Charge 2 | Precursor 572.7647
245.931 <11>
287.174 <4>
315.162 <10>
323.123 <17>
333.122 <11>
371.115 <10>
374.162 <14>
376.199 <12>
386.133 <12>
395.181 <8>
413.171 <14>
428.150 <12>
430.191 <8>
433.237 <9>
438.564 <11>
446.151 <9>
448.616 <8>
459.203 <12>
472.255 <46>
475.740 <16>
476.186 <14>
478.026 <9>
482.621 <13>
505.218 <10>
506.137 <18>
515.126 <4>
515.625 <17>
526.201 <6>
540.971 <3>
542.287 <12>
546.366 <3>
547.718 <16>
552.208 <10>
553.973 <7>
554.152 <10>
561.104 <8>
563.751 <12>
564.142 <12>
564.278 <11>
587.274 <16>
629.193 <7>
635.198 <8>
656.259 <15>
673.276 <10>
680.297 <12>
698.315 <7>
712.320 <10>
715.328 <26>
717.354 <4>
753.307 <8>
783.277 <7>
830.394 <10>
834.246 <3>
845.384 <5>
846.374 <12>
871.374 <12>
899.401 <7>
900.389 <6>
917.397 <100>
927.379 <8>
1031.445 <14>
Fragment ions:
472.255  y4
587.274  y5 +D
715.328  y6 +Q
917.397  y8 +SD
459.203  y8^2
1031.445  y9 +N
315.162  b3 +LNS
430.191  b4 +D
673.276  b6 +QD
698.315  y6-17
899.401  y8-18
413.171  b4-17
656.259  b6-17
753.307  b7-17
287.174  a3
563.751  parent-18^2
446.151  internal SDQD
Possible peptides:
1. LNSDQDPNNK (0.99)
PTMs: none
Chemical formula: C45H73N15O20
Share of listed intensity explained: 42%
Cleavages seen: 6 of 9
Observed mass: 1143.515 Da
Residues whose order the peaks leave open: P7-K10

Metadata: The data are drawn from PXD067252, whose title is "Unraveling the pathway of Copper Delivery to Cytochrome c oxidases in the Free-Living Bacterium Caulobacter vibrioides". The biological material was derived from Caulobacter vibrioides NA1000. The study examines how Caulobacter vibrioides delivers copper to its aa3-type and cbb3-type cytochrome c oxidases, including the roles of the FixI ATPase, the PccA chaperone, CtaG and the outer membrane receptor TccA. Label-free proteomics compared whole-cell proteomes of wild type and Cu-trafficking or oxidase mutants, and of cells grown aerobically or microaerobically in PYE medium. The sample: strain: NA1000; material: whole cells. Proteins were cut into peptides with trypsin. Instrument = timsTOF Pro.